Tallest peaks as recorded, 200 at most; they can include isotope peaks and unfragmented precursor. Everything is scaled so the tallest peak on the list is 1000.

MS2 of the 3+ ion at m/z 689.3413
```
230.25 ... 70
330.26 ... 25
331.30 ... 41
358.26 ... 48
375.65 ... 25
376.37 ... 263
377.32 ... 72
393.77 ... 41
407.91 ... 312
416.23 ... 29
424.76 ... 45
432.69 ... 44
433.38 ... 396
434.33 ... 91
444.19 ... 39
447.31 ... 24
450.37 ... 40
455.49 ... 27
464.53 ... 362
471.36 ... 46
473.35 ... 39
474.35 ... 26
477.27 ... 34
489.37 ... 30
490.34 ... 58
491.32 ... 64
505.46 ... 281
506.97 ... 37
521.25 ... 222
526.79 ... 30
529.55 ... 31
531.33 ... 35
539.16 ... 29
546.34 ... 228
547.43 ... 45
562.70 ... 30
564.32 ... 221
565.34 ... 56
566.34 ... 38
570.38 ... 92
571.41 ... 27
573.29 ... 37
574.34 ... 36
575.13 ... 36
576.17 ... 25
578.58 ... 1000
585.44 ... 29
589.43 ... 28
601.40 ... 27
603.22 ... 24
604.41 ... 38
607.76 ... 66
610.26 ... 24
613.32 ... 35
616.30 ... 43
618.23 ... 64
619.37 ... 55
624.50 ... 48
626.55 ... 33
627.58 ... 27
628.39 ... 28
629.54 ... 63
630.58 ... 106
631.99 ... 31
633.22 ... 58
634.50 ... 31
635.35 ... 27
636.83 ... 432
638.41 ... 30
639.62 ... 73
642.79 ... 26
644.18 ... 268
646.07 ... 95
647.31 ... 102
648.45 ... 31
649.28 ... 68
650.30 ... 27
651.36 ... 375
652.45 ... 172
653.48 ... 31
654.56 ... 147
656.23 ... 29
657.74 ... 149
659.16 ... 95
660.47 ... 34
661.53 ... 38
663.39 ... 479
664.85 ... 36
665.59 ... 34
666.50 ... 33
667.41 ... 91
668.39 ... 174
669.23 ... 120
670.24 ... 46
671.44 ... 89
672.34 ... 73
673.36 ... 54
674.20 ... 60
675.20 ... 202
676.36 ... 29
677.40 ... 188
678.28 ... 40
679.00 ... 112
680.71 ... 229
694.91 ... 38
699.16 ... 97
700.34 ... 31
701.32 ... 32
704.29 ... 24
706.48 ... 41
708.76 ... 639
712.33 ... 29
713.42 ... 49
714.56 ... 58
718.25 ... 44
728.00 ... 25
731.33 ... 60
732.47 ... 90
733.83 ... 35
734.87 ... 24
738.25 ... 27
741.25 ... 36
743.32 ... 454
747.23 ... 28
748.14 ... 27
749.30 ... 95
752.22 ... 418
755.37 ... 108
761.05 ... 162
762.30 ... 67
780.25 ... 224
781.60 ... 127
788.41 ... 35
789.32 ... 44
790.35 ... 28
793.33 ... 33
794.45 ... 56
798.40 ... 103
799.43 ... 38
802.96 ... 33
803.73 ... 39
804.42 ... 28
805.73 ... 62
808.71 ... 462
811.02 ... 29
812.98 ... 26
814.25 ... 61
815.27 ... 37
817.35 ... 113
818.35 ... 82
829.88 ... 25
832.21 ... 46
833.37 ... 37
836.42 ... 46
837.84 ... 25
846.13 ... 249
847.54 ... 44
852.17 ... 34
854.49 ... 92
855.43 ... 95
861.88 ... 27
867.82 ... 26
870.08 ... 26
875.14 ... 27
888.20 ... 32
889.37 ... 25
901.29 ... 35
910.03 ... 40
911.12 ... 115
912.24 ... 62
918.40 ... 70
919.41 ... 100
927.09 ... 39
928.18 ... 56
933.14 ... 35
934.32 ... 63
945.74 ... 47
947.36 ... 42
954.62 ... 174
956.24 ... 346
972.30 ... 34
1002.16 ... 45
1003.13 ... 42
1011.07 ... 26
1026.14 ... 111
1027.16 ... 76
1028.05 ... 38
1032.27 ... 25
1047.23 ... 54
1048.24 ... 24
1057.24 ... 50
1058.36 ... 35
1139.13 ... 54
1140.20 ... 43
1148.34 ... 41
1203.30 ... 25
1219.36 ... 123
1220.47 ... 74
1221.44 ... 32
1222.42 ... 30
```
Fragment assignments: 376.37 y_1 +K[TMT6plex], 433.38 y_2 +G, 564.32 y_3 +M, 651.36 y_4 +S, 570.38 y_8^2, 761.05 y_11^2 +MHL, 546.34 b_3 +[TMT6plex]-NSD, 677.40 b_4 +M, 407.91 b_5^2 +H, 464.53 b_6^2 +L, 521.25 b_7^2 +L, 578.58 b_8^2 +D, 644.18 b_9^2 +M, 708.76 b_10^2 +E, 752.22 b_11^2 +S, 817.35 b_12^2 +M, 846.13 b_13^2 +G, 377.32 y_1 13C, 434.33 y_2 13C, 547.43 b_3 13C, 565.34 y_3 13C, 652.45 y_4 13C, 678.28 b_4 13C
Leading candidate: [TMT6plex]-NSDMHLLDMESMGK[TMT6plex]
Probability: 0.99
Mass error: -1.3 ppm | Share of listed intensity explained: 34% | Protein match: Rab GTPase-activating protein 1-like (RABGAP1L, Q5R372) | Stretches of unproven order: N1-D3

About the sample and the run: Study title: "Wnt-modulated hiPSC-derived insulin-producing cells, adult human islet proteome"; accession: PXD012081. Organism: Homo sapiens. Recorded for this sample: run type: fraction series; material: hiPSC-derived pancreatic endocrine cells and adult pancreatic islets (mixed in TMT pool); extract: basic pH reversed-phase peptide fraction. Digestion was done with trypsin. These are CID spectra acquired on Orbitrap Fusion. Fragment tolerance: 0.5 m/z.